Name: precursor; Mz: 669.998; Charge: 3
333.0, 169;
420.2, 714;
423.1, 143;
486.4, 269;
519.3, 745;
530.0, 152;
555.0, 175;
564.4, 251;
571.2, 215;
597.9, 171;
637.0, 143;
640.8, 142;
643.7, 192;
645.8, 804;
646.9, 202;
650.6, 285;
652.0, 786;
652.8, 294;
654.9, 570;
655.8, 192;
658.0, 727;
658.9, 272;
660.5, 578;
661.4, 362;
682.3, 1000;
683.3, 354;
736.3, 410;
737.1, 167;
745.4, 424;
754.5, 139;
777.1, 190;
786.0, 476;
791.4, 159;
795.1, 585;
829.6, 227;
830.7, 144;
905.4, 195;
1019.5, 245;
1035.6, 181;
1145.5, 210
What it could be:
1. EVTLHPNPTSSYYVSTGR: probable, 90%
Modified residues: none
Formula: C88H134N24O30
Monoisotopic mass: 2006.9698 Da
Share of listed intensity explained: 46%
Species: Ceratopteris richardii
Neutral mass: 2006.972 Da
Residues whose order the peaks leave open: E1-N7, P8-T9, S10-Y12, T16-R18
Labelled peaks:
* 682.3 = y6
* 519.3 = y5
* 420.2 = y4
* 795.1 = b14 2+
* 654.9 = b12-H2O 2+
* 786.0 = b14-H2O 2+
* 745.4 = b13 2+
* 683.3 = y6 13C
* 486.4 = b9-H2O 2+
* 1019.5 = y9
* 829.6 = b15-H2O 2+
* 1145.5 = b11-H2O
* 333.0 = y3
* 791.4 = b7
* 530.0 = b10-H2O 2+

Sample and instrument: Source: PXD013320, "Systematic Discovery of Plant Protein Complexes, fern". Organism: Ceratopteris richardii. Sample details: run type: fraction series; material: frond extract; extract: native extract, size exclusion chromatography. Enzymatic digestion was performed using trypsin. The instrument in this experiment was Orbitrap Fusion. Low-resolution MS/MS; allow 0.5 m/z on fragment masses.